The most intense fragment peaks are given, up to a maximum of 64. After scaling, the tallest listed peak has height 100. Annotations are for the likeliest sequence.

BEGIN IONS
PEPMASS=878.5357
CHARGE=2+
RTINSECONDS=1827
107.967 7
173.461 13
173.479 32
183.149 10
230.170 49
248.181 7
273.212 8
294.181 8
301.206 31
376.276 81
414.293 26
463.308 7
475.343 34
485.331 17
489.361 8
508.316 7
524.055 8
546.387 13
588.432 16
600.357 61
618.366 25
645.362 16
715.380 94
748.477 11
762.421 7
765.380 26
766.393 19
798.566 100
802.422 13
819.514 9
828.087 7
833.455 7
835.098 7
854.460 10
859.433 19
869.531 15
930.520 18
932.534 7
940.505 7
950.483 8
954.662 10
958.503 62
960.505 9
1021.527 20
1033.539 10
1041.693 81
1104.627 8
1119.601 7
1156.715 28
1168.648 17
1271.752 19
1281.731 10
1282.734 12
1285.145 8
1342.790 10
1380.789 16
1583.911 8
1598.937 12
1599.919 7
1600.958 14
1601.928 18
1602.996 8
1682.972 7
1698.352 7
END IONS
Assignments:
m/z 376.276: y1 +K(tmt)
m/z 475.343: y2 +V
m/z 588.432: y3 +L
m/z 798.566: y5 +PL
m/z 954.662: y7 +GV
m/z 1041.693: y8 +S
m/z 1156.715: y9 +N(deam)
m/z 1271.752: y10 +D
m/z 1342.790: y11 +A
m/z 301.206: b1 +(tmt)-A
m/z 414.293: b2 +L
m/z 485.331: b3 +A
m/z 600.357: b4 +D
m/z 715.380: b5 +N(deam)
m/z 802.422: b6 +S
m/z 859.433: b7 +G
m/z 958.503: b8 +V
m/z 1168.648: b10 +PL
m/z 1281.731: b11 +L
m/z 1380.789: b12 +V
m/z 940.505: b8-H2O
m/z 273.212: a1
m/z 869.531: p-H2O(2+)
m/z 230.170: intact tag
m/z 1282.734: b11+i
Call: (tmt)-ALADN(deam)SGVPLLVK(tmt)
Confidence: firm, 99%
PTMs: a TMT 6/10/11-plex tag on the N-terminus, deamidation on N5 and a TMT 6/10/11-plex tag on K13
Calculated mass: 1755.0548 Da
Mass error: +1.2 ppm
Matched intensity: 66%
Bonds covered: 11 of 12
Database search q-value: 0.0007
Neutral mass: 1755.057 Da
Order not shown by the fragments: P9-L10

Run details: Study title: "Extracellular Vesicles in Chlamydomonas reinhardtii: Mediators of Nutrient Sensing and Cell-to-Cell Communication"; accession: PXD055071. In terms of species, the sample is from Chlamydomonas reinhardtii. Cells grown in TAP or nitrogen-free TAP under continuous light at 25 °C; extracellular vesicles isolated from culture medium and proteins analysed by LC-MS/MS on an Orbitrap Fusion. Sample conditions: material: extracellular vesicles from culture medium. Proteolytic enzyme: trypsin. MS/MS on Orbitrap Fusion, fragmentation by HCD.